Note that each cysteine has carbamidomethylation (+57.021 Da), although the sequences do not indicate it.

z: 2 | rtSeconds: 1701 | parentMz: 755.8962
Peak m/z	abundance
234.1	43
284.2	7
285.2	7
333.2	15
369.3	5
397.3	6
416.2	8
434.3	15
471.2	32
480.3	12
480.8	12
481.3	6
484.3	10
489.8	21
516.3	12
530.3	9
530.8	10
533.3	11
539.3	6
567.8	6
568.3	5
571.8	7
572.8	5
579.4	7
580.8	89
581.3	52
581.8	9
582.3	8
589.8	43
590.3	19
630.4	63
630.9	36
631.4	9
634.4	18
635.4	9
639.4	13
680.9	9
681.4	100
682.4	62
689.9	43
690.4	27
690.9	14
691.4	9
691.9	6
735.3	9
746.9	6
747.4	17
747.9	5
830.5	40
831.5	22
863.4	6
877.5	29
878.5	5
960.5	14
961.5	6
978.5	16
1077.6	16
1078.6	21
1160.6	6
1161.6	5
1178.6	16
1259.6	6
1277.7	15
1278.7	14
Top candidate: FHGEPIPVTVTVTN
Posterior probability: 99%
Modifications: none
Formula: C69H107N17O21
Theoretical neutral mass: 1509.7827 Da
Cleavages seen: 10 of 13
Source protein: S-arrestin (SAG, P10523)
Residues: 219-232
Taxon: Homo sapiens
Measured neutral mass: 1509.778 Da
Termini: one end was not made by the enzyme
Stretches of unproven order: F1-H2, G3-E4, P7-V8
Marked peaks:
- 234.1: y2
- 285.2: b2
- 333.2: y3
- 416.2: y4-H2O
- 434.3: y4
- 471.2: b4
- 489.8: b9^2
- 516.3: y5-NH3
- 533.3: y5
- 539.3: b10^2
- 568.3: b5
- 589.8: b11^2
- 634.4: y6
- 635.4: y6 iso1
- 639.4: b12^2
- 681.4: b6
- 689.9: b13^2
- 746.9: prec-H2O^2
- 830.5: y8
- 831.5: y8 iso1
- 877.5: b8
- 878.5: b8 iso1
- 960.5: b9-H2O
- 978.5: b9
- 1077.6: b10
- 1160.6: b11-H2O
- 1178.6: b11
- 1259.6: b12-H2O
- 1277.7: b12
- 1278.7: b12 iso1

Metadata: This one is from Homo sapiens. Sample conditions: material: neural retina; clinical group: healthy (no visual impairment). The protein sample was treated with chymotrypsin for digestion. For these measurements the instrument was timsTOF Pro 2. Fragment m/z values are accurate only to about 0.5.